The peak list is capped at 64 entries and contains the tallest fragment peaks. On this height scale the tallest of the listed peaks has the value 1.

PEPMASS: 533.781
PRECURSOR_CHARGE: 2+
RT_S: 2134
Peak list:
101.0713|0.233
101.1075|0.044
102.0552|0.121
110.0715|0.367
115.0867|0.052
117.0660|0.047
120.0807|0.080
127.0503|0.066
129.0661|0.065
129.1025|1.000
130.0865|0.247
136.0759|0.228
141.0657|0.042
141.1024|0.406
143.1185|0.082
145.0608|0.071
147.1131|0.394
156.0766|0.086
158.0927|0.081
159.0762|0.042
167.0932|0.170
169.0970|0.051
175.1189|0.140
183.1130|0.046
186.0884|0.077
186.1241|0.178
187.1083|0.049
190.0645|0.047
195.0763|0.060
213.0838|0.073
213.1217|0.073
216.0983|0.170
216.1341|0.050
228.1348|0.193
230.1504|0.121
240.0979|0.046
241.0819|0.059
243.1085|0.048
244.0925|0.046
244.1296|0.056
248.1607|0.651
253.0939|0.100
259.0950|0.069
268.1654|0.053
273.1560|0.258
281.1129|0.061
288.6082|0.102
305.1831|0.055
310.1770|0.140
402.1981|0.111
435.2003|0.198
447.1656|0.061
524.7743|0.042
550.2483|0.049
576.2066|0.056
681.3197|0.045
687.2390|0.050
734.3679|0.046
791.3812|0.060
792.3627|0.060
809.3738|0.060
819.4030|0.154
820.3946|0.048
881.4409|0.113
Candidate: (+57.02)-KFNKEDTK (70%); else K(+57.02)FNKEDTK (15%)
Too few site-determining ions to place the modification firmly.
Source protein: Serpin B3 (SERPINB3, P29508) | Protein's organism: Homo sapiens | Precursor neutral mass: 1065.547 Da
Ion assignments (first sequence): 101.11 is immonium K | 102.06 is immonium E | 120.08 is immonium F | 129.10 is y1-H2O | 130.09 is y1-NH3 | 147.11 is y1 | 186.12 is b1 | 230.15 is y2-H2O | 248.16 is y2 | 524.77 is p-H2O 2+ | 734.37 is y6 | 819.40 is b6 | 881.44 is y7

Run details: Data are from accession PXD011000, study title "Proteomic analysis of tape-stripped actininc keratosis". The sample was prepared from Homo sapiens. Experimental condition: material: skin stratum corneum (tape strip); clinical group: actinic keratosis lesion. Proteins were cut into peptides with trypsin. Instrument = Q Exactive; fragmentation = HCD.